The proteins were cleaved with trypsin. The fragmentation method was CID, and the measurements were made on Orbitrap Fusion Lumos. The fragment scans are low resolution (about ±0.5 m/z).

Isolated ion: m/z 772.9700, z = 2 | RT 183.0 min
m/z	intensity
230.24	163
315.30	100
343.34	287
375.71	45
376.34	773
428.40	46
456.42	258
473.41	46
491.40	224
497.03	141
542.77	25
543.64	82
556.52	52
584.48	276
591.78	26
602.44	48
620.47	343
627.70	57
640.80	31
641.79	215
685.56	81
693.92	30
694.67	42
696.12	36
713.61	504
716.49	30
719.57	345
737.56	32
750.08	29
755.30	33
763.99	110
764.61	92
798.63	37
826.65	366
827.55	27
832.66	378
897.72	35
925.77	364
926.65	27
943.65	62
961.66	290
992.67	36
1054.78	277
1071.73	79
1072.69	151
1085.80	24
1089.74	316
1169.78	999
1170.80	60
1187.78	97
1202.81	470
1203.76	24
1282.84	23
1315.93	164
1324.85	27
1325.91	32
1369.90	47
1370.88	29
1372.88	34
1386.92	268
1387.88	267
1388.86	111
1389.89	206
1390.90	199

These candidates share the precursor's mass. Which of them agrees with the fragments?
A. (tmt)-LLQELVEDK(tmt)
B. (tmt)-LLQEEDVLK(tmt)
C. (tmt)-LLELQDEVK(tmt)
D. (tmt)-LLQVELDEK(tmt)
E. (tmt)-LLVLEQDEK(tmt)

Answer A: (tmt)-LLQELVEDK(tmt).

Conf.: high
Annotated peaks: y1 at 376.34, y2 at 491.40, y3 at 620.47, y4 at 719.57, y5 at 832.66, y6 at 961.66, y7 at 1089.74, y8 at 1202.81, b1 at 343.34, b2 at 456.42, b3 at 584.48, b4 at 713.61, b5 at 826.65, b6 at 925.77, b7 at 1054.78, b8 at 1169.78, y2-H2O at 473.41, y3-H2O at 602.44, y6-H2O at 943.65, y7-H2O at 1071.73, y7-NH3 at 1072.69, a1 at 315.30, a2 at 428.40, a3 at 556.52, a4 at 685.56, a5 at 798.63, a6 at 897.72, p-H2O^2 at 763.99, b5 isotope at 827.55, b6 isotope at 926.65, b8 isotope at 1170.80, y8 isotope at 1203.76